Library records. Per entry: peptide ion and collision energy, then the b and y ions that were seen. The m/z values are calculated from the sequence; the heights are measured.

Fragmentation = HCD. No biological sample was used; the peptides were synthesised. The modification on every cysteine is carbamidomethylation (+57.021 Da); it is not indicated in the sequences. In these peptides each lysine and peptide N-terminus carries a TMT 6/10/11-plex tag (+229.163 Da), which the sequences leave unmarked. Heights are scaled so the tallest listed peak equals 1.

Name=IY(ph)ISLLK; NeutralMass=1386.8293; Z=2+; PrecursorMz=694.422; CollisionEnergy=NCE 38
m/z (Th)           RelativeIntensity  label
========================================================
343.254            0.570              b1
376.276            1.000              y1
489.360            0.420              y2
586.284            0.310              b2
602.444            0.180              y3
689.476            0.430              y4
699.368            0.220              b3
786.400            0.120              b4
802.560            0.160              y5
899.484            0.160              b5
1012.568           0.210              b6
1045.590           0.210              y6
$$$$

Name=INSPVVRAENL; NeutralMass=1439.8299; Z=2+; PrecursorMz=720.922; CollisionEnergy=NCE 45
m/z (Th)           RelativeIntensity  label
========================================================
132.102            0.040              y1
246.145            0.090              y2
343.254            0.540              b1
457.297            0.550              b2
498.314            0.110              b7²⁺
533.832            0.020              b8²⁺
544.329            1.000              b3
598.353            0.080              b9²⁺
602.326            0.090              y5
641.382            0.090              b4
701.394            0.050              y6
740.450            0.900              b5
800.462            0.020              y7
839.519            0.200              b6
897.515            0.190              y8
984.547            0.120              y9
1098.590           0.190              y10
$$$$

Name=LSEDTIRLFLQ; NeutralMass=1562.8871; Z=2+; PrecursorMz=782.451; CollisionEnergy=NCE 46
m/z (Th)           RelativeIntensity  label
========================================================
147.076            0.280              y1
260.160            0.130              y2
343.254            0.330              b1
407.229            0.010              y3
430.286            0.160              b2
520.313            0.010              y4
522.798            0.120              b7²⁺
559.329            0.210              b3
579.340            0.020              b8²⁺
652.874            0.010              b9²⁺
674.356            1.000              b4
676.414            0.060              y5
775.404            0.600              b5
789.498            0.050              y6
888.488            0.150              b6
890.546            0.260              y7
1005.573           0.060              y8
1134.615           0.020              y9
1221.647           0.070              y10
$$$$

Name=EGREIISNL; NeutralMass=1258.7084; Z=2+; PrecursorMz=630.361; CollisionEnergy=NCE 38
m/z (Th)           RelativeIntensity  label
========================================================
132.102            0.103              y1
246.145            0.253              y2
333.177            0.115              y3
351.193            0.563              b4²⁺
359.213            0.241              b1
407.735            0.483              b5²⁺
416.234            0.057              b2
446.261            0.046              y4
464.277            0.471              b6²⁺
507.793            0.506              b7²⁺
564.814            1.000              b8²⁺
572.335            0.103              b3
701.378            0.069              b4
814.462            0.126              b5
901.510            0.322              y8
927.546            0.138              b6
1014.578           0.103              b7
1128.621           0.080              b8
$$$$

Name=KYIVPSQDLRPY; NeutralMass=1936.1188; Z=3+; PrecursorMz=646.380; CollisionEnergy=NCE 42
m/z (Th)           RelativeIntensity  label
========================================================
182.081            0.020              y1
279.134            0.440              y2
294.218            0.410              b1²⁺
375.749            1.000              b2²⁺
432.291            0.860              b3²⁺
435.235            0.060              y3
481.826            0.330              b4²⁺
530.352            0.010              b5²⁺
548.319            0.760              y4
573.868            0.040              b6²⁺
587.428            0.180              b1
637.897            0.010              b7²⁺
663.346            0.040              y5
695.411            0.090              b8²⁺
750.491            0.170              b2
791.405            0.030              y6
863.576            0.110              b3
878.437            0.080              y7
962.644            0.070              b4
975.489            0.260              y8
1074.558           0.060              y9
1187.642           0.030              y10
1350.705           0.030              y11
$$$$

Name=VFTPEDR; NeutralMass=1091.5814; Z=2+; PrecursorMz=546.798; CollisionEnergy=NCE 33
m/z (Th)           RelativeIntensity  label
========================================================
175.119            1.000              y1
290.146            0.750              y2
329.239            0.310              b1
476.307            0.160              b2
516.241            0.080              y4
577.355            0.410              b3
617.289            0.060              y5
764.357            0.220              y6
803.450            0.340              b5
918.477            0.300              b6
$$$$

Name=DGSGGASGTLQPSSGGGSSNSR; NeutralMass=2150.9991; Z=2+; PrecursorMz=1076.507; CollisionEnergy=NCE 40
m/z (Th)           RelativeIntensity  label
========================================================
175.119            0.220              y1
262.151            0.090              y2
345.197            0.590              b1
376.194            0.060              y3
402.219            0.170              b2
463.226            0.080              y4
489.251            0.200              b3
546.272            0.160              b4
550.258            0.050              y5
603.294            0.330              b5
607.279            0.060              y6
664.301            0.070              y7
674.331            0.350              b6
721.322            0.150              y8
761.363            0.230              b7
808.354            0.170              y9
818.384            0.260              b8
895.386            0.110              y10
919.432            0.580              b9
992.439            1.000              y11
1032.516           0.320              b10
1120.498           0.190              y12
1160.574           0.470              b11
1233.582           0.160              y13
1334.630           0.090              y14
1344.659           0.020              b13
1391.651           0.140              y15
1478.683           0.160              y16
1549.720           0.070              y17
1606.742           0.060              y18
1663.763           0.080              y19
1750.795           0.050              y20
1807.817           0.310              y21
1977.895           0.050              b21
$$$$

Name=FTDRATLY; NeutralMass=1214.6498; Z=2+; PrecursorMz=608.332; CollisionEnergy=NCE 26
m/z (Th)           RelativeIntensity  label
========================================================
182.081            0.150              y1
295.165            0.160              y2
375.211            0.280              b4²⁺
377.239            0.150              b1
410.729            0.110              b5²⁺
461.253            0.220              b6²⁺
478.286            0.080              b2
517.795            1.000              b7²⁺
593.313            0.910              b3
623.351            0.870              y5
738.378            0.050              y6
839.426            0.250              y7
$$$$